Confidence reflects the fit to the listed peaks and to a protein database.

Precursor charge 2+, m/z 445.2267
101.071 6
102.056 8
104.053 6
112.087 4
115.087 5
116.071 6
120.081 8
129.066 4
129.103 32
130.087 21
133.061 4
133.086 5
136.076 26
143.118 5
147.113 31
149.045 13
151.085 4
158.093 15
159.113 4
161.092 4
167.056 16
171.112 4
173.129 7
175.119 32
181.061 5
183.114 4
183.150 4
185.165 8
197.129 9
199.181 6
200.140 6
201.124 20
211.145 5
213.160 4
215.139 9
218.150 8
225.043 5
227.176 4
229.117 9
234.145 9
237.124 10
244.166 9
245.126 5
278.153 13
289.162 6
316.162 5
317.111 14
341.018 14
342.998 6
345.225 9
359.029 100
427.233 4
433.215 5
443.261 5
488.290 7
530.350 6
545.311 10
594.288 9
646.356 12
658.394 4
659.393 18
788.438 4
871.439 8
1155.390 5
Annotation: y1 at 147.113; y2 at 278.153; y4 at 488.290; y5 at 545.311; y6 at 646.356; y1-H2O at 129.103; y1-NH3 at 130.087; b6-H2O at 594.288; a1 at 101.071; imm(M) at 104.053
Match: QDTGPLMK [0.99]
Chemical formula: C37H64N10O13S
Calculated monoisotopic mass: 888.4375 Da
Mass error: +1.5 ppm
Explained intensity: 22%
Cleavages seen: 5 of 7
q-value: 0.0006
Source protein: DNA-directed RNA polymerase II subunit RPB1 (POLR2A, P24928)
Location: 1422-1429
Species: Homo sapiens
Measured neutral mass: 888.439 Da

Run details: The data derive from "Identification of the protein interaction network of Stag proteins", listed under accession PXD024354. Sample species: Homo sapiens. Sample details: strain: HCT116 RAD21-mAID-mClover OsTIR1; material: chromatin-bound protein immunoprecipitate. The peptides come from proteins digested with trypsin. Analysis was carried out on Q Exactive. These are deconvoluted peaks, so an ion of higher charge, the precursor included, can appear at its 1+ m/z.